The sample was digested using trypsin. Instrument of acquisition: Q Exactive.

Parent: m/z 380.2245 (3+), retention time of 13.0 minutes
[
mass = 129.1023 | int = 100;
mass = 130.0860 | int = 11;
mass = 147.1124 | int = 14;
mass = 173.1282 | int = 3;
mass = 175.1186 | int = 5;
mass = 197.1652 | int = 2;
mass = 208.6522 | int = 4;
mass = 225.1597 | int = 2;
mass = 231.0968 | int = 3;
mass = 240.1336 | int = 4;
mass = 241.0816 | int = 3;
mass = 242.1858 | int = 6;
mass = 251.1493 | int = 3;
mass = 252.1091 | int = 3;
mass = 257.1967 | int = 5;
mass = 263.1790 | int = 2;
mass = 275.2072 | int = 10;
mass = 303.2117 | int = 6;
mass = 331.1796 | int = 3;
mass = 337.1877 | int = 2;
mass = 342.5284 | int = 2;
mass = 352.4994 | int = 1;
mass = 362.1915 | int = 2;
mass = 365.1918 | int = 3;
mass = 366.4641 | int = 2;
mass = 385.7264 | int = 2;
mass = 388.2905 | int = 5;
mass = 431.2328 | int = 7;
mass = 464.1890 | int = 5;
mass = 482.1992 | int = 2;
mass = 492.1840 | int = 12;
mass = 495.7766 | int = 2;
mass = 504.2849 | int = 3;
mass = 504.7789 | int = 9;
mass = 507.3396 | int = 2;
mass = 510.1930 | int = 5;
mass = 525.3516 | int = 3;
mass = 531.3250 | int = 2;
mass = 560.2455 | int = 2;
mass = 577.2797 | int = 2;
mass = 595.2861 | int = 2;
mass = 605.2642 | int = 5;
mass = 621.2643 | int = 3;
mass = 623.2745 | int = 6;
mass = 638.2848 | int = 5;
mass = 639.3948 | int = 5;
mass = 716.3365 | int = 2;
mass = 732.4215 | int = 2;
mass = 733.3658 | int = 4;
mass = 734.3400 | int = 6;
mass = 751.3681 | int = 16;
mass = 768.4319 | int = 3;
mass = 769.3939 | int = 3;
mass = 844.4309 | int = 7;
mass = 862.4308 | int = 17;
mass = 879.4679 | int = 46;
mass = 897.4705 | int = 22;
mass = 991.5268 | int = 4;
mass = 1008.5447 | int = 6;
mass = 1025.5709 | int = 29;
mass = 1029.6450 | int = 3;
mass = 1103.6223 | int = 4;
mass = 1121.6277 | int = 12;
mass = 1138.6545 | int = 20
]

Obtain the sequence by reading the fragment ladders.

The precursor ion at m/z 380.2245 carries charge 3+, so its neutral mass is 1137.652 Da.

y ladder as read from the C-terminus, with water plus a proton (19.018) as the base:
y1 147.1124: +128.0946 = K
y2 275.2072: +128.0948 = K
y3 388.2905: +113.0833 = L/I
y4 525.3516: +137.0611 = H
y5 639.3948: +114.0432 = N
y6 768.4319: +129.0371 = E
y7 897.4705: +129.0386 = E
y8 1025.5709: +128.1004 = K
Subtracting the last y ion from MH+: 113.09 = L/I

b ladder (N-terminus first), start = proton (1.007):
b2 242.1858: +241.1785 = possibly K + L/I (order not shown)
b 751.3681: +509.1823 = residues left unassigned
Whole peptide (MH+, less water) minus the last b ion: 369.28 = residues left unassigned

Spectrum assigned to LKEENHIKK (calc. 1137.651 Da). The mass differences alone cannot distinguish L from I.

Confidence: very high, 99%
Ions assigned: y1-H2O at 129.1023, y7-H2O at 879.4679, y8 at 1025.5709, y7 at 897.4705, prec at 1138.6545, b6 at 751.3681, y1 at 147.1124, y1-NH3 at 130.0860, y2 at 275.2072, y8-NH3 2+ at 504.7789, b2 at 242.1858, y8-NH3 at 1008.5447, b6-NH3 at 734.3400, y5 at 639.3948, internal-EENH at 510.1930, y2-H2O at 257.1967, y3 at 388.2905, b6-H2O at 733.3658, internal-HI at 251.1493, y8-H2O 2+ at 504.2849, y6 at 768.4319, internal-NHI at 365.1918, y4 at 525.3516, internal-NH at 252.1091, y4 2+ at 263.1790, y8 3+ at 342.5284, y4-H2O at 507.3396, b2-NH3 at 225.1597